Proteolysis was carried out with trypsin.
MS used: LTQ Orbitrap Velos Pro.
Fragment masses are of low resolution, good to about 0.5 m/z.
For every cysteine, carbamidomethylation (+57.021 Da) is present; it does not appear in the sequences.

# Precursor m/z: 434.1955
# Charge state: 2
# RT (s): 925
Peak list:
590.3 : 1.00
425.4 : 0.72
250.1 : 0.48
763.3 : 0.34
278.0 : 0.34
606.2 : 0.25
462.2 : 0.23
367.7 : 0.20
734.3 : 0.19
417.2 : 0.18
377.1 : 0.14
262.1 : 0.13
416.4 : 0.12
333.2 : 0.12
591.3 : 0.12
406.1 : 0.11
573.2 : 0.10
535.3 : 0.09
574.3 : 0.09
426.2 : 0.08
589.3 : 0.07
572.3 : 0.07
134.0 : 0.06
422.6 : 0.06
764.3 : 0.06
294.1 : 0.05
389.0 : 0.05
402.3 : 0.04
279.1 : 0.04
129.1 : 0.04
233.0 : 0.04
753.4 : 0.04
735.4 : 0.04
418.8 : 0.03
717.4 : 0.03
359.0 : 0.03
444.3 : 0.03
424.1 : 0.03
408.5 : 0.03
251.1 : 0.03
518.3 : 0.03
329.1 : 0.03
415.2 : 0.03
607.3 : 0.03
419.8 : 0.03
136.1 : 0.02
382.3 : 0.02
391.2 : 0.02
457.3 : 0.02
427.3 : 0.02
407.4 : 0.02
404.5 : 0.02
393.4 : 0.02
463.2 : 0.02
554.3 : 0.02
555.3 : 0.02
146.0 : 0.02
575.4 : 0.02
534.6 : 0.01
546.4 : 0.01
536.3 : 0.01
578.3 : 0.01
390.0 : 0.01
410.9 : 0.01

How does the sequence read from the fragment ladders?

The precursor has m/z 434.1955 and charge 2+, which gives a neutral mass of 866.376 Da.

With water plus a proton (19.018) as the starting point, the y ladder from the C-terminus reads:
y1 134.0: +115.0 = D
y2 262.1: +128.1 = K/Q
y3 333.2: +71.1 = A
y4 462.2: +129.0 = E
y5 590.3: +128.1 = K/Q
y6 753.4: +163.1 = Y
From the last y ion up to MH+: 114.0 = N

b ions read from the N-terminal end; the starting point is a proton (1.007):
b2 278.0: +277.0 = a gap that could be N + Y
b3 406.1: +128.1 = K/Q
b4 535.3: +129.2 = E
b5 606.2: +70.9 = A
b6 734.3: +128.1 = K/Q
Step from the final b ion to the whole peptide (MH+ - H2O): 115.1 = D

The peptide in the match is NYQEAKD, at 866.377 Da by calculation. These steps cannot tell K from Q.

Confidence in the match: 99%
Ion assignments: 134.0 [y1], 262.1 [y2], 333.2 [y3], 462.2 [y4], 590.3 [y5], 753.4 [y6], 377.1 [y6^2], 278.0 [b2], 406.1 [b3], 535.3 [b4], 606.2 [b5], 734.3 [b6], 367.7 [b6^2], 444.3 [y4-H2O], 572.3 [y5-H2O], 573.2 [y5-NH3], 518.3 [b4-NH3], 589.3 [b5-NH3], 250.1 [a2], 425.4 [precursor-H2O^2], 426.2 [precursor-NH3^2], 136.1 [imm Y], 463.2 [y4 iso1], 536.3 [b4 iso1], 591.3 [y5 iso1], 607.3 [b5 iso1]